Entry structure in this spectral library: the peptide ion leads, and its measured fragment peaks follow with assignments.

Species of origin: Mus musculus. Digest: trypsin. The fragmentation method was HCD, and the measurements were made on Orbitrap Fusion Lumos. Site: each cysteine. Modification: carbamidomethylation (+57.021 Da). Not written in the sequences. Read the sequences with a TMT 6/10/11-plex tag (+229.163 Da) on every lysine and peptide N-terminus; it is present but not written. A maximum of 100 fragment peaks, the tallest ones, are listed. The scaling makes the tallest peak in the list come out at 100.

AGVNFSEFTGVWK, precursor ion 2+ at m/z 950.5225
[120.081,13] imm. F
[136.076,3]
[159.092,7] imm. W
[169.097,4]
[173.149,6]
[175.119,3]
[176.159,4]
[178.199,18]
[178.206,15]
[183.149,3]
[186.153,8]
[188.160,6]
[209.103,3]
[211.144,4]
[226.118,3]
[229.167,3]
[230.161,3]
[230.170,100] tag ion
[230.179,3]
[234.124,3]
[248.180,4]
[271.140,3] internal GVN
[273.212,19] a1
[282.181,5]
[284.125,4]
[301.207,21] b1
[301.243,3]
[306.127,3]
[313.244,3]
[330.234,5] a2
[330.271,3]
[358.229,32] b2
[359.249,3] y1-NH3
[376.276,58] y1
[429.302,22] a3
[433.297,8]
[457.297,24] b3
[536.306,8]
[543.345,8] a4
[545.330,3] y2-NH3
[562.354,45] y2
[570.357,3]
[571.340,36] b4
[635.375,5]
[661.424,8] y3
[690.413,17] a5
[718.406,15] b5
[718.445,21] y4
[777.444,6] a6
[805.439,15] b6
[819.491,19] y5
[876.511,3]
[906.486,11] a7
[916.474,4] b7-H2O
[919.035,13]
[934.481,28] b7
[942.019,4]
[942.507,8]
[966.561,12] y6
[1007.506,3]
[1053.555,5] a8
[1054.558,10]
[1057.644,3]
[1078.590,4]
[1081.549,13] b8
[1082.553,17] b8 iso1
[1095.602,5] y7
[1096.604,8]
[1138.564,3]
[1139.591,3]
[1155.603,4]
[1182.620,13]
[1183.619,16]
[1221.609,4] b10-H2O
[1222.608,6] b10-H2O iso1
[1223.594,4]
[1239.619,16] b10
[1240.621,31]
[1310.693,4] a11
[1311.693,14] y9-H2O
[1321.669,3] b11-NH3
[1322.660,4]
[1329.704,5] y9
[1330.704,10]
[1338.690,9] b11
[1339.689,19]
[1443.739,5] y10
[1444.744,13]
[1497.769,4]
[1525.766,6]
[1542.807,3] y11
[1543.792,5]
[1600.834,8]
[1671.872,8]
[1678.940,3]
[1681.955,4]
[1728.895,6]
[1742.912,11]
[1743.907,15]
[1745.919,18]
Match confidence: confident